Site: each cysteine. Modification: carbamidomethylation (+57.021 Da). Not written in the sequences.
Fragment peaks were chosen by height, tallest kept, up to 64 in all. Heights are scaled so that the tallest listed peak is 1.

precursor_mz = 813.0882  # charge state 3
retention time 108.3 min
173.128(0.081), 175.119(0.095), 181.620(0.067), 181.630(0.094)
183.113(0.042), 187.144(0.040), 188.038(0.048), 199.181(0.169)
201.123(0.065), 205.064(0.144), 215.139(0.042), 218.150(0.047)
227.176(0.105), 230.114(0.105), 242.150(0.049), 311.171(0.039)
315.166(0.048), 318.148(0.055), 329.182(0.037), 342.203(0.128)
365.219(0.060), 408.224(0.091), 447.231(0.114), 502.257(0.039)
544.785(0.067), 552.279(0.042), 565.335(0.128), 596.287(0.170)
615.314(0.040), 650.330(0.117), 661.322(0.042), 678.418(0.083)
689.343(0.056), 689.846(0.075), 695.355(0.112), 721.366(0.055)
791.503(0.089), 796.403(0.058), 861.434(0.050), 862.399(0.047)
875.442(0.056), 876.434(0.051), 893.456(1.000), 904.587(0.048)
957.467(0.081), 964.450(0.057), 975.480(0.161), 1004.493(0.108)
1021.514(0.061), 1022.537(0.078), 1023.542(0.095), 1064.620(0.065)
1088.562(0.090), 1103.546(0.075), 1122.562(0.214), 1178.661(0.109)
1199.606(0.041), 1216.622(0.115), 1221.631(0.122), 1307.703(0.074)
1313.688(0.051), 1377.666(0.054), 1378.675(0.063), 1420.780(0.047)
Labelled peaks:
* 408.22 = y(3) +NFK
* 596.29 = y(5) +GM
* 695.36 = y(6) +V
* 796.40 = y(7) +T
* 893.46 = y(8) +P
* 447.23 = y(8)++
* 1021.51 = y(9) +Q
* 1122.56 = y(10) +T
* 1221.63 = y(11) +V
* 227.18 = b(2) +LL
* 342.20 = b(3) +D
* 861.43 = b(8)
* 975.48 = b(9) +N
* 1088.56 = b(10) +L
* 1216.62 = b(11) +Q
* 875.44 = y(8)-H2O
* 876.43 = y(8)-NH3
* 1004.49 = y(9)-NH3
* 502.26 = y(9)-H2O++
* 615.31 = b(6)-H2O
* 957.47 = b(9)-H2O
* 1199.61 = b(11)-NH3
* 199.18 = a(2)
* 173.13 = SL-CO internal
* 183.11 = SL-H2O internal
* 201.12 = SL internal
* 230.11 = TQ internal
* 242.15 = LQ internal
* 311.17 = QVT-H2O internal
* 329.18 = QVT internal
Suggested sequence: LLDFGSLS(fo)NLQVTQPTVGMNFK, probability 50% / LLDFGS(fo)LSNLQVTQPTVGMNFK, probability 40%
Precursor neutral mass: 2436.243 Da

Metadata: Species of origin: Cricetulus griseus. Recorded for this sample: strain: CHO-K1GS (non-antibody producing); material: cell pellet; medium: CD FortiCHO with 4 mM L-glutamine; treatment: cycloheximide before harvest; dose: 100 µg/ml for 5 min; time: 96 h (exponential phase). Protein cleavage by trypsin. Acquired on Orbitrap Eclipse with HCD.